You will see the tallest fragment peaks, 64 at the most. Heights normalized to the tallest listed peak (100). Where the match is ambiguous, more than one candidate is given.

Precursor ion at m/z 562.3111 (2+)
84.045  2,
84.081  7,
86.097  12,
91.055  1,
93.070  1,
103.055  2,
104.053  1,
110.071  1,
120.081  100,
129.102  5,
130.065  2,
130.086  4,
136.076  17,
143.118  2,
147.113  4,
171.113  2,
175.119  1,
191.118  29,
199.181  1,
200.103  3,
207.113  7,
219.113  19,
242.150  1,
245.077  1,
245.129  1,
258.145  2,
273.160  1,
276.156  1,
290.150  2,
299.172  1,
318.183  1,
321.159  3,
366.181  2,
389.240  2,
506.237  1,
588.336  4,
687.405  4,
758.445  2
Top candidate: FAFAVAQLEK 0.99
Molecular formula: C54H82N12O14
Calculated monoisotopic mass: 1122.6073 Da
Error: +0.3 ppm
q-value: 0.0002
Taxon: Priestia megaterium
Measured neutral mass: 1122.608 Da
Peak identities: 84.045: E-H2O immonium; 84.081: K-NH3 immonium; 86.097: L/I immonium; 120.081: F immonium; 129.102: y(1)-H2O; 130.086: y(1)-NH3; 143.118: int(AV-CO); 147.113: y(1); 171.113: int(AV); 191.118: a(2); 200.103: int(AQ); 219.113: b(2); 242.150: int(QL); 258.145: y(2)-H2O; 276.156: y(2); 290.150: int(AFA); 299.172: int(VAQ); 318.183: int(FAV); 366.181: b(3); 389.240: y(3); 588.336: y(5); 687.405: y(6); 758.445: y(7)

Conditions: Sample source (organism): Priestia megaterium NBRC 15308 = ATCC 14581. The study examines the expression of two isoleucyl-tRNA synthetase genes (ileS1, constitutive; ileS2, stress-induced and conferring mupirocin resistance) in Priestia megaterium. Cells were grown under control conditions and with mupirocin, and their proteomes were analysed. The sample: strain: NBRC 15308 (ATCC 14581). Proteins were cut into peptides with trypsin. The spectra were recorded on Q Exactive.